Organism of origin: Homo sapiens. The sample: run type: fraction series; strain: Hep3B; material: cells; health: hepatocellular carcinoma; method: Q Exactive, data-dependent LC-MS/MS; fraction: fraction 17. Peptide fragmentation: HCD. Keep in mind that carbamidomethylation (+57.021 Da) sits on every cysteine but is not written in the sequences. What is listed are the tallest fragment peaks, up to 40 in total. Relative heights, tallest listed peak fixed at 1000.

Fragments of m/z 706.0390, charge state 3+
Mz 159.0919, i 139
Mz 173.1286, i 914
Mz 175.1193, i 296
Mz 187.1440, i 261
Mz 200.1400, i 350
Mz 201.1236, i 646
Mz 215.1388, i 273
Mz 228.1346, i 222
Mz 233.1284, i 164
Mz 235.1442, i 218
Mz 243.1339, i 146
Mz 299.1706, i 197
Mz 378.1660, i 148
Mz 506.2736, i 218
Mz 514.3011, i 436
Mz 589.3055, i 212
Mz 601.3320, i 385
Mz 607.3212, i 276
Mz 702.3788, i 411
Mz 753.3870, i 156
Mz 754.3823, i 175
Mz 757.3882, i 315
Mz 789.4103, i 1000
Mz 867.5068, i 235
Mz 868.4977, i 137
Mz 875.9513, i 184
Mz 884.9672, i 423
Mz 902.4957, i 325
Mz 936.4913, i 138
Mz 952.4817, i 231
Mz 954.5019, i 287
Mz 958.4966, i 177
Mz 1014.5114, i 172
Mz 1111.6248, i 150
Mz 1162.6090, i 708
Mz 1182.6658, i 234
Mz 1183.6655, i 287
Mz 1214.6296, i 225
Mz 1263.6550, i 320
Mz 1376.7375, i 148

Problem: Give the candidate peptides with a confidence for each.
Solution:
1. SLFPGTHLTPYLSTSPLER (99%)

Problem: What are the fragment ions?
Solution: [(789.4103, "y7"), (173.1286, "a2"), (1162.6090, "y10"), (201.1236, "b2"), (514.3011, "y4"), (884.9672, "y16++"), (702.3788, "y6"), (601.3320, "y5"), (902.4957, "y8"), (1263.6550, "y11"), (175.1193, "y1"), (954.5019, "b9"), (607.3212, "internal PGTHLT"), (215.1388, "internal LT"), (187.1440, "internal LT-CO"), (1214.6296, "b11"), (506.2736, "internal PGTHL"), (875.9513, "y16-H2O++"), (958.4966, "y17++"), (1376.7375, "y12"), (243.1339, "internal LE"), (936.4913, "b9-H2O")]